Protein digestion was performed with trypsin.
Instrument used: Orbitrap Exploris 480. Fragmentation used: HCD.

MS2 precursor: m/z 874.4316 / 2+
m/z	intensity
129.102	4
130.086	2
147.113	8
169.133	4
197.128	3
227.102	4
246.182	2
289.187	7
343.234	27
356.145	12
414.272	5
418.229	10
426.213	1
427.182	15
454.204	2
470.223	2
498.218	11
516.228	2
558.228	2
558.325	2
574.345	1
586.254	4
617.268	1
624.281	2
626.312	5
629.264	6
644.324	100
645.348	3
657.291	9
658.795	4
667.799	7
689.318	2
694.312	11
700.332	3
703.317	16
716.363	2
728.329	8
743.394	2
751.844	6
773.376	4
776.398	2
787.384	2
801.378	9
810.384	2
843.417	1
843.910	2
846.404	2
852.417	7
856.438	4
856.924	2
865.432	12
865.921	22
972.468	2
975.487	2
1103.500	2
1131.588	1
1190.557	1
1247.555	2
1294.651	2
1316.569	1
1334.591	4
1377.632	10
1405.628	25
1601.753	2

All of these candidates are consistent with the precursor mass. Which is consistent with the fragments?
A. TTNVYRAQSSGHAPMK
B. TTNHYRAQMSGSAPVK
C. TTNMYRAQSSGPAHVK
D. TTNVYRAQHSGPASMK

TTNHYRAQMSGSAPVK, choice B.

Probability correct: 0.99
Interpreted peaks:
129.102: y1-H2O
130.086: y1-NH3
147.113: y1
169.133: int PV-CO
197.128: int PV
246.182: y2
343.234: y3
414.272: y4
426.213: a4
454.204: b4
558.325: y6
617.268: b5
624.281: b11²⁺
645.348: y7
658.795: b12-H2O²⁺
667.799: b12²⁺
694.312: b13-H2O²⁺
703.317: b13²⁺
716.363: y13²⁺
751.844: b14²⁺
773.376: b6
776.398: y8
801.378: b15²⁺
865.432: parent-H2O²⁺
865.921: parent-NH3²⁺
972.468: b8
975.487: y10
1103.500: b9
1131.588: y11
1247.555: b11
1294.651: y12
1316.569: b12-H2O
1334.591: b12
1377.632: a13
1405.628: b13
1601.753: b15